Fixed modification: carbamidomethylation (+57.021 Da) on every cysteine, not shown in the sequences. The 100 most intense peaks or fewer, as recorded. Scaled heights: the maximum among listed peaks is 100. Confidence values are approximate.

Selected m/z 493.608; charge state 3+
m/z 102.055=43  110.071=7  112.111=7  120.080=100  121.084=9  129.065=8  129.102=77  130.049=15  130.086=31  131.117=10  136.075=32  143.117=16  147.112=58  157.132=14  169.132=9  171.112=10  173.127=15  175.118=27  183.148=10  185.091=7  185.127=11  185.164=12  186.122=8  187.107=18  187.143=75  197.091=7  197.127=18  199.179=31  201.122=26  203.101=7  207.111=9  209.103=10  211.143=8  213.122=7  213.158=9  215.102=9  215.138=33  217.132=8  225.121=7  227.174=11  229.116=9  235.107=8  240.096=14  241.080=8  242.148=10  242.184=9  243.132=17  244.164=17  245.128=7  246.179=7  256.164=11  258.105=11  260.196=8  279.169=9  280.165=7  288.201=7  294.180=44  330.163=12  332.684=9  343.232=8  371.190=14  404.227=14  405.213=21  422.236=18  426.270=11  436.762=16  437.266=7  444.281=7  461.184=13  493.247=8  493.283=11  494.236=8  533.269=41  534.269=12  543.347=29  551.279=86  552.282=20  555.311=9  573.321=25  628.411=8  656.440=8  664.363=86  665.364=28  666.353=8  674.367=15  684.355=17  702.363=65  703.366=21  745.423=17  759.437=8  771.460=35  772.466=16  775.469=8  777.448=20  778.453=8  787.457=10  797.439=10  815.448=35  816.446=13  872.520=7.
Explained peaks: 147.112 (y1 +K), 294.180 (y2 +F), 422.236 (y3 +Q), 551.279 (y4 +E), 664.363 (y5 +I), 332.684 (y5++), 777.448 (y6 +L), 242.184 (b2 +KL), 343.232 (b3 +T), 444.281 (b4 +T), 573.321 (b5 +E), 702.363 (b6 +E), 815.448 (b7 +L), 129.102 (y1-H2O), 130.086 (y1-NH3), 404.227 (y3-H2O), 405.213 (y3-NH3), 533.269 (y4-H2O), 759.437 (y6-H2O), 426.270 (b4-H2O), 555.311 (b5-H2O), 684.355 (b6-H2O), 797.439 (b7-H2O), 674.367 (a6), 787.457 (a7), 185.091 (internal-TT-H2O), 187.143 (internal-LT-CO), 197.127 (internal-LT-H2O), 199.179 (internal-LI-CO), 203.101 (internal-TT), 215.138 (internal-LT), 225.121 (internal-EL-H2O), 227.174 (internal-LI), 240.096 (internal-EQ-H2O), 243.132 (internal-EL), 258.105 (internal-EQ), 371.190 (internal-IEQ), 461.184 (internal-TTEE), 102.055 (imm. E), 120.080 (imm. F), 121.084 (imm. F 13C), 534.269 (y4-H2O 13C), 552.282 (y4 13C), 665.364 (y5 13C), 703.366 (b6 13C), 778.453 (y6 13C), 816.446 (b7 13C)
Match: KLTTEELIEQFK, 99%
Modified residues: none
Monoisotopic mass: 1477.8028 Da
Explained intensity: 67%
Backbone bonds with an ion: 10 of 11
Measured neutral mass: 1477.802 Da
Order not shown by the fragments: K1-L2

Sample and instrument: Digestion of the proteins employed trypsin. Instrument: Q Exactive Plus, HCD.